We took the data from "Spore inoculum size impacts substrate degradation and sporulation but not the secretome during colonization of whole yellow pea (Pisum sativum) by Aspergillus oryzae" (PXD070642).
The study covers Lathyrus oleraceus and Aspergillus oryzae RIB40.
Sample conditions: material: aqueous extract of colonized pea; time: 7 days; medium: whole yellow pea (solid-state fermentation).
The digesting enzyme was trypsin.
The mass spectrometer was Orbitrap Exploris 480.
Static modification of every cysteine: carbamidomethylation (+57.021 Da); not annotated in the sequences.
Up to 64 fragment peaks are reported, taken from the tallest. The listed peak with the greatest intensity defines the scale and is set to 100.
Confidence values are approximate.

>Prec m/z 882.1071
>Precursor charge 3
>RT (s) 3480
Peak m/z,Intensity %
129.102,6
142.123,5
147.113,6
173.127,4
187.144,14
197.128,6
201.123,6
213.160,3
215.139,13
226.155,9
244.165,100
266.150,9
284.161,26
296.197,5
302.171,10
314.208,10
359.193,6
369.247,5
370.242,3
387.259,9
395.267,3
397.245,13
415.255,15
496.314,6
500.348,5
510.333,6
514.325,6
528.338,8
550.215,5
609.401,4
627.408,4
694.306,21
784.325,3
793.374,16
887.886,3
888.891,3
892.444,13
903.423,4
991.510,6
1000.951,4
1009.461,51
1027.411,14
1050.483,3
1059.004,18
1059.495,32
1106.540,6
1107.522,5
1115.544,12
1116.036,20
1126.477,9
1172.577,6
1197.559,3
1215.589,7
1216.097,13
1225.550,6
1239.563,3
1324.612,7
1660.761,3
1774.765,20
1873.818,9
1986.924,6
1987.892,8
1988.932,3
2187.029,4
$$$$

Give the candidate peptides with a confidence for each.
LTSLLVPDRDGNEQDVVVGYDDPK (0.99)

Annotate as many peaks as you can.
y2 = 244.165 | y18^2+ = 1009.461 | b3-H2O = 284.161 | y6 = 694.306 | y19^2+ = 1059.004 | y7 = 793.374 | b4 = 415.255 | a2 = 187.144 | b4-H2O = 397.245 | b2 = 215.139 | y22^2+ isotope = 1216.097 | y8 = 892.444 | y20^2+ = 1115.544 | b3 = 302.171 | internal-SLL = 314.208 | a4 = 387.259 | y2-H2O = 226.155 | b5 = 528.338 | y22^2+ = 1215.589 | y1-H2O = 129.102 | b2-H2O = 197.128 | y9 = 991.510 | y10 = 1106.540 | y1 = 147.113 | y3 = 359.193 | internal-SL = 201.123 | b5-H2O = 510.333 | internal-SLL-H2O = 296.197 | a5 = 500.348 | internal-SL-CO = 173.127 | y18-NH3^2+ = 1000.951 | y16^2+ = 903.423 | b6 = 627.408 | b6-H2O = 609.401 | internal-LV = 213.160 | y19-NH3^2+ = 1050.483

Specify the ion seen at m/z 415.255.
m/z 415.255 corresponds to b4, i.e. the first 4 residues (LTSL), charge 1+.

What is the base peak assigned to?
The ion y2 gives the peak at m/z 244.165; it corresponds to the last 2 residues (PK), charge 1+.